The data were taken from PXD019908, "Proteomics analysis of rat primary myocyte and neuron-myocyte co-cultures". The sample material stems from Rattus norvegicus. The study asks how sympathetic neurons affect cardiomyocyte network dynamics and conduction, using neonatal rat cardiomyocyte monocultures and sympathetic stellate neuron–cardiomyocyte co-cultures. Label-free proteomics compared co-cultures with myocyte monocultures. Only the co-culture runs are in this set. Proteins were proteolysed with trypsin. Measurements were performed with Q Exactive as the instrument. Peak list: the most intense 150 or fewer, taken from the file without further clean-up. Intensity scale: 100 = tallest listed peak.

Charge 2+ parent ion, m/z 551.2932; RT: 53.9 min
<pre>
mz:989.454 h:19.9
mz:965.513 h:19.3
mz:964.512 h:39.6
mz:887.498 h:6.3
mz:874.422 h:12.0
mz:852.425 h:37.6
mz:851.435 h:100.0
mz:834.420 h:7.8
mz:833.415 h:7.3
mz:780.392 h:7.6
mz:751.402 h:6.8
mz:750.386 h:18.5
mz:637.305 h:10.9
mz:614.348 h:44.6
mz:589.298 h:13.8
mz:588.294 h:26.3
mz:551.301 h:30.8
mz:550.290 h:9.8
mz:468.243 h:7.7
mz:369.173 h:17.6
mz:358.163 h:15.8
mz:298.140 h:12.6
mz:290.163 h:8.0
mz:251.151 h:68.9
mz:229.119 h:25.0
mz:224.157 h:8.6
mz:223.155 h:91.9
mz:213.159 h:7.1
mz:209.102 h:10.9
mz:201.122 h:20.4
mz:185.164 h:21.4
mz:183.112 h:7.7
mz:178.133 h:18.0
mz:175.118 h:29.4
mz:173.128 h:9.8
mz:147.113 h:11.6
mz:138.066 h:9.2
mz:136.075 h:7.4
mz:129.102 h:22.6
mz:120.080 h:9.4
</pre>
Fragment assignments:
175.118 → y1 +R
637.305 → y5
750.386 → y6 +L
851.435 → y7 +T
964.512 → y8 +L
251.151 → b2 +HL
780.392 → b7
833.415 → y7-H2O
834.420 → y7-NH3
223.155 → a2
173.128 → int. LS-CO
183.112 → int. LS-H2O
201.122 → int. LS
120.080 → imm. F
224.157 → a2 M+1
965.513 → y8 M+1
Rank 1: HLTLSNNFR
Match confidence: very strong
Modified residues: none
Calculated mass: 1100.5727 Da
Mass error: -0.8 ppm
Intensity explained: 53%
Bonds covered: 6 of 8
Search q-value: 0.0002
Protein: Titin (Ttn, A0A8I5ZUN3)
Protein positions: 2169-2177
Taxon: Rattus norvegicus
Observed mass: 1100.572 Da
Order not fixed by the main ion series: S5-N7